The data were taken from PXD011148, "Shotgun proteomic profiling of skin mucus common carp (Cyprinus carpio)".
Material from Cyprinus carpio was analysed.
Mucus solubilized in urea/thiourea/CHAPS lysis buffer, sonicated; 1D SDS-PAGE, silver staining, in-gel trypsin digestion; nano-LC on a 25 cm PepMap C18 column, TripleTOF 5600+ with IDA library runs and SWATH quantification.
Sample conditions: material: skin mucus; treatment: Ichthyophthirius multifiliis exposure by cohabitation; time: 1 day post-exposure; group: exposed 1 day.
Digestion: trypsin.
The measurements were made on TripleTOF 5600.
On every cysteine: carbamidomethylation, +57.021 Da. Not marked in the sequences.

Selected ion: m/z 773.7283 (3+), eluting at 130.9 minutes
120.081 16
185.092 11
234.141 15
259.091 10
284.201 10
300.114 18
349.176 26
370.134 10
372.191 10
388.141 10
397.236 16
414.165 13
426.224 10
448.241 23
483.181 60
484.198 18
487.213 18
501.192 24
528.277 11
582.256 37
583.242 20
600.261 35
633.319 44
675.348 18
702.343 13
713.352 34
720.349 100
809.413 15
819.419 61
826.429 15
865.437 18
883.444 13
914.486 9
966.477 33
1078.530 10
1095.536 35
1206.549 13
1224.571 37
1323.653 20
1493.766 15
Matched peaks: 120.081 (immonium F); 185.092 (b2); 234.141 (y2); 259.091 (EE internal); 300.114 (b3); 349.176 (y3); 414.165 (b4); 448.241 (y4); 483.181 (b5-18); 501.192 (b5); 582.256 (b6-18); 583.242 (b6-17); 600.261 (b6); 633.319 (y6); 702.343 (y7-18); 713.352 (b7); 720.349 (y7); 809.413 (b8-17); 819.419 (y8); 826.429 (b8); 865.437 (b9-18); 883.444 (b9); 966.477 (y9); 1095.536 (y10); 1206.549 (y11-18); 1224.571 (y11); 1323.653 (y12); 1493.766 (y14)
Assignment: [Acetyl]-AADNSVLLGLVEEFVSGQVDSK, almost certain, 99%
PTMs: acetylation on the N-terminus
Chemical formula: C101H163N25O37
Calculated mass: 2318.1642 Da
Intensity explained: 84%
Neutral mass: 2318.163 Da
Order taken from the database: A1-A2, G17-Q18, S21-K22